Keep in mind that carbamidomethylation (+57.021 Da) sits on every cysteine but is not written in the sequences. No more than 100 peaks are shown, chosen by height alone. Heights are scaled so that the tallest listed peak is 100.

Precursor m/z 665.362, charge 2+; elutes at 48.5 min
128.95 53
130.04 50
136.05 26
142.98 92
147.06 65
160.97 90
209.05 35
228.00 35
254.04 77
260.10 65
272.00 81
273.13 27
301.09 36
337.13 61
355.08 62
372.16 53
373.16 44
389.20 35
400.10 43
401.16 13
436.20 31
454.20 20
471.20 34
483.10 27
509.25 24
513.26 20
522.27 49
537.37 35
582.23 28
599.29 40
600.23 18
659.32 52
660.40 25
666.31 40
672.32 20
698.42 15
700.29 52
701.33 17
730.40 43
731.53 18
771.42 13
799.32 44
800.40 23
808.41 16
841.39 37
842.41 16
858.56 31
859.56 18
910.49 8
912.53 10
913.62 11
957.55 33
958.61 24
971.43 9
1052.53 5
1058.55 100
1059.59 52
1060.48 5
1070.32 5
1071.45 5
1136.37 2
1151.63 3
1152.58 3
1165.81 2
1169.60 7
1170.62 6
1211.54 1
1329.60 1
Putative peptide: (ac)-TQTVQAHYVLK (prob. 0.90)
PTMs: acetylation on the N-terminus | Chemical formula: C60H96N16O18 | Bonds covered: 9 of 10 | Protein: Alpha-2-macroglobulin (A2M, Q7SIH1) | Location: 473-483 | Observed mass: 1328.709 Da | Residues the ladder does not order: T1-Q2
Fragment annotation: Y immonium (136.05) | y(1) (147.06) | b(2)-H2O (254.04) | y(2) (260.10) | b(2) (272.00) | b(3)-H2O (355.08) | b(4)-H2O (454.20) | y(4) (522.27) | b(5)-H2O (582.23) | y(5) (659.32) | y(5) M+1 (660.40) | y(6) (730.40) | y(6) M+1 (731.53) | b(7) (808.41) | y(7) (858.56) | y(7) M+1 (859.56) | y(8) (957.55) | y(8) M+1 (958.61) | b(8) (971.43) | b(9)-H2O (1052.53) | y(9) (1058.55) | y(9) M+1 (1059.59) | b(9) (1070.32) | y(10)-NH3 (1169.60) | y(10)-NH3 M+1 (1170.62)

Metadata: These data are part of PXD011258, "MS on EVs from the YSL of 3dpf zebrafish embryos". The biological source of the sample is Danio rerio. Peptides were produced with trypsin as the protease. Instrument: LTQ Orbitrap; fragmentation: HCD. Fragment tolerance: 0.5 m/z.